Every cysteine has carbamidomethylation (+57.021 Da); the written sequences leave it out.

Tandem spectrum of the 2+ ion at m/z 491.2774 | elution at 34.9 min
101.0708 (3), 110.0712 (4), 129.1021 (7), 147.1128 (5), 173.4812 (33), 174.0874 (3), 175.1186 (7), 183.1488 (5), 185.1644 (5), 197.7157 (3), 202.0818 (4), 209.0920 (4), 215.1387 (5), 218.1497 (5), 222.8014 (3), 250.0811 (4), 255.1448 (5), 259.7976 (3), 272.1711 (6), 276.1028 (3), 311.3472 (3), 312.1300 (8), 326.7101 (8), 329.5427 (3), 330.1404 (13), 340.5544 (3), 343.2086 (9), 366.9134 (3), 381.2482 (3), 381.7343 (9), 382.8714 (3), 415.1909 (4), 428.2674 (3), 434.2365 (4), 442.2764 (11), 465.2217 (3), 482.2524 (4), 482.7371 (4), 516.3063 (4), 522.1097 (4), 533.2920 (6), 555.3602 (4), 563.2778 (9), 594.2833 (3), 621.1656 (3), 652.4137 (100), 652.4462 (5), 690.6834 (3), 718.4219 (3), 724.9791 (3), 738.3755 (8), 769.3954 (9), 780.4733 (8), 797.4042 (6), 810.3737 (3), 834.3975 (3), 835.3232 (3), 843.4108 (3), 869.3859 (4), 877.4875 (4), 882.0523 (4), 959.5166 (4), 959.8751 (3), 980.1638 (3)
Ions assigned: 101.0708 -> imm. Q; 174.0874 -> a2; 175.1186 -> y1; 202.0818 -> b2; 255.1448 -> y2-NH3; 272.1711 -> y2; 312.1300 -> b3-H2O; 326.7101 -> y6(2+); 330.1404 -> b3; 343.2086 -> y3; 381.2482 -> PIVA internal; 442.2764 -> y4; 555.3602 -> y5; 652.4137 -> y6; 780.4733 -> y7
Leading candidate: NSQPIVAPR
Estimated confidence: very high, 99%
Modifications: none; Elemental formula: C42H72N14O13; Monoisotopic mass: 980.5403 Da; Share of listed intensity explained: 45%; Bonds covered: 7 of 8; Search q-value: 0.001; Protein match: ATP-dependent Clp protease proteolytic subunit (CHLRE_12g500950v5, A8IJ60); Position in protein: 50-58; Cleavage: one end was not made by the enzyme; Stretches of unproven order: N1-S2

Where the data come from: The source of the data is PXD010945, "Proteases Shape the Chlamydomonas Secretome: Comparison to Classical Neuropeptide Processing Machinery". The biological material was derived from Chlamydomonas reinhardtii. Recorded for this sample: material: soluble secretome of mating gametes; extract: SDS-PAGE gel slice, tryptic digest. Digestion was done with trypsin. Recorded with HCD fragmentation (instrument: Orbitrap Fusion).